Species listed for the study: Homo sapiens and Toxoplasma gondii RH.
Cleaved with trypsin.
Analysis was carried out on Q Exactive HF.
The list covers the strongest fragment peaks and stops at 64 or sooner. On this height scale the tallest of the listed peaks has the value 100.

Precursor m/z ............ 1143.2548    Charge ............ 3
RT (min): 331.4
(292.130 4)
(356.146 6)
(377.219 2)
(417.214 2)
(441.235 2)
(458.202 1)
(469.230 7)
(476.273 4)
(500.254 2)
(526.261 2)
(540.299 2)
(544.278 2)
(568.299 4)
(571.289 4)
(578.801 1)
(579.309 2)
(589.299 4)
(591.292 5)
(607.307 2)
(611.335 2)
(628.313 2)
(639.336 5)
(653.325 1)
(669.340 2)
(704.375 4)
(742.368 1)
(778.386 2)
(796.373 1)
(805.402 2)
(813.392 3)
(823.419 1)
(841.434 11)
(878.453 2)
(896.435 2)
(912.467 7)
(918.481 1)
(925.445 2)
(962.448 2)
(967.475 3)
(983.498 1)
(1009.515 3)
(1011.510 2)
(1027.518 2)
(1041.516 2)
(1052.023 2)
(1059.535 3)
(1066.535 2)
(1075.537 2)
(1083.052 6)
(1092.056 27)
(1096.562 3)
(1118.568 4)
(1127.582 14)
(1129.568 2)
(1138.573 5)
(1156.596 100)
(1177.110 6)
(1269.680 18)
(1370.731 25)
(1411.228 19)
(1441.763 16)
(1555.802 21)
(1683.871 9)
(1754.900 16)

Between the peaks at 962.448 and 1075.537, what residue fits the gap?
Gap: 113.089 | Match: leucine or isoleucine (L/I) | Residue mass: 113.084

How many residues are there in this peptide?
Peptide length = 32 residues.

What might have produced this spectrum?
#1 AYGLTTPEEIVAPSLMAQNATLPFAHIDMLGR - 99%

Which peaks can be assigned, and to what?
1156.596 is y10, 1092.056 is y20++, 1370.731 is y12, 1555.802 is y14, 1411.228 is y26++, 1269.680 is y11, 1754.900 is y16, 1441.763 is y13, 1127.582 is y21++, 841.434 is y7, 1683.871 is y15, 912.467 is y8, 469.230 is internal PEEI, 1177.110 is y22++, 1083.052 is y20-H2O++, 356.146 is internal PEE, 591.292 is y5, 639.336 is internal PEEIVA, 1138.573 is y10-H2O, 568.299 is internal PEEIV, 292.130 is b3, 589.299 is b6-H2O, 476.273 is y4, 1118.568 is y21-H2O++, 1059.535 is y9, 579.309 is y10++ isotope, 607.307 is b6, 962.448 is b9, 628.313 is internal PSLMAQ, 1075.537 is b10, 500.254 is internal PSLMA, 1041.516 is y9-H2O, 578.801 is y10++, 823.419 is y7-H2O

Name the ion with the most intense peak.
m/z 1156.596, ion y10, the last 10 residues (PFAHIDMLGR), charge 1+.

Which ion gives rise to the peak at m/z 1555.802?
That's y14 at m/z 1555.802, in other words the last 14 residues (NATLPFAHIDMLGR), charge 1+.

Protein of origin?
NAD/NADP octopine/nopaline dehydrogenase, alpha-helical domain-containing protein (TGRH88_014870, A0A7J6KAM2, Toxoplasma gondii), residues 401 to 432.